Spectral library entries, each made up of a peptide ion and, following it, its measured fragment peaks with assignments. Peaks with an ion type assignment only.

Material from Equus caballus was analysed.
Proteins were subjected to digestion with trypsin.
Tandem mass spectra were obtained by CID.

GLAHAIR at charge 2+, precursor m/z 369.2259
86.096	470	Imm-L/I
110.072	382	Imm-H
143.119	966	a2
171.113	915	b2
175.117	120	y1
181.107	115	int. AH-CO
209.104	192	int. AH
242.150	96	b3
248.656	464	y4++
284.172	999	y5++
340.719	193	y6++
351.215	84	a4
359.240	305	y3
360.215	42	precursor-H2O++
379.207	164	b4
450.253	81	b5
496.297	438	y4
567.332	508	y5
Posterior probability: 99%